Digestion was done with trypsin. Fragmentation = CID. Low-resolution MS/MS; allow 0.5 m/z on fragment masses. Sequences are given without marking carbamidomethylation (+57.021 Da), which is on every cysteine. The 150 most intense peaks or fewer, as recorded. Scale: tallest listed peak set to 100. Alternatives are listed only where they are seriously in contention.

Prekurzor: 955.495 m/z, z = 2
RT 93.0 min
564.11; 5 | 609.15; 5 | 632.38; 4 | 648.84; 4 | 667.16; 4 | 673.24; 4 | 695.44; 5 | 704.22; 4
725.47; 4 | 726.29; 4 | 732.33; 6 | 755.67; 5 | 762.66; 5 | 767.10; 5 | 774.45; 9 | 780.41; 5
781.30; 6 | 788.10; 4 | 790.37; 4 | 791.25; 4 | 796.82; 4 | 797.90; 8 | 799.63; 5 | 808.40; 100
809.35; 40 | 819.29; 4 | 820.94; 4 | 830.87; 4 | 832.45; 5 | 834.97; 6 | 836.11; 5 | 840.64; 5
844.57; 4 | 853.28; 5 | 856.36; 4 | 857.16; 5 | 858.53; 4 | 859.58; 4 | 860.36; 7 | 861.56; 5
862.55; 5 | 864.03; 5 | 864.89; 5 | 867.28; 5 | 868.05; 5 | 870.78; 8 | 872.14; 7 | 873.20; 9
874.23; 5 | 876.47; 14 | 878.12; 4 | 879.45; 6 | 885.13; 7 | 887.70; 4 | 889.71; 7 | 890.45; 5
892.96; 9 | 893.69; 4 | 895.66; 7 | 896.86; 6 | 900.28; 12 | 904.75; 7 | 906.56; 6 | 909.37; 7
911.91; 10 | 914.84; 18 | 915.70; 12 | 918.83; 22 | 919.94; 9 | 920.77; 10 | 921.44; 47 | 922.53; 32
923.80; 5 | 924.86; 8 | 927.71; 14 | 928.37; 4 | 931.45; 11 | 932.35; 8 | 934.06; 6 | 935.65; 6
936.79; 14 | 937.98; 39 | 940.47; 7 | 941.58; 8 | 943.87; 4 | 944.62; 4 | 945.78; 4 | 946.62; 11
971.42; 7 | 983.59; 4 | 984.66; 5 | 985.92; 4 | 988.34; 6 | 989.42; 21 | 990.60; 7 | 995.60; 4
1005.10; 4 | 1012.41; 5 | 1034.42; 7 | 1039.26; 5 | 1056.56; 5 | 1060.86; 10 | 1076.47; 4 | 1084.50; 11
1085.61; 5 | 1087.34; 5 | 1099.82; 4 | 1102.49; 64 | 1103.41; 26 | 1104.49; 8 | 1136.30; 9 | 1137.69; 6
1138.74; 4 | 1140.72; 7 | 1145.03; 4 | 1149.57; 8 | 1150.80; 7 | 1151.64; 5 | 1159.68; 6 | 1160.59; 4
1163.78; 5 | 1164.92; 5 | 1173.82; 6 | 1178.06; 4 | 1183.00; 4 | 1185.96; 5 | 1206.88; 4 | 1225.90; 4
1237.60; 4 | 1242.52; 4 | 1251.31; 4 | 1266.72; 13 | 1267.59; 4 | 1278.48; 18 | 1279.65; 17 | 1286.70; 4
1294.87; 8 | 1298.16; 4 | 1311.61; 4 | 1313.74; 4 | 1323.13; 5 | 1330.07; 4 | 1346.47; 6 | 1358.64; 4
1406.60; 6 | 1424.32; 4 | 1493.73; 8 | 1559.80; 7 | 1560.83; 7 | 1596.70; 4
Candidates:
* GIFWQEDIIPFFQAAK (99%)
Mods: none
Elemental formula: C94H132N20O23
Share of listed intensity explained: 35%
Bonds covered: 6 of 15
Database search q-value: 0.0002
Measured neutral mass: 1908.975 Da
Residues the ladder does not order: G1-Q5, P10-F12, Q13-K16
Assignments:
- 808.40: y7
- 1102.49: b9
- 921.44: y8
- 809.35: y7 M+1
- 922.53: y8 M+1
- 1103.41: b9 M+1
- 989.42: b8
- 1278.48: y11
- 1279.65: y11 M+1
- 876.47: b7
- 1084.50: b9-H2O
- 946.62: precursor-H2O++
- 1149.57: y10
- 1493.73: b12
- 990.60: b8 M+1
- 971.42: b8-H2O
- 1085.61: b9-H2O M+1
- 790.37: y7-H2O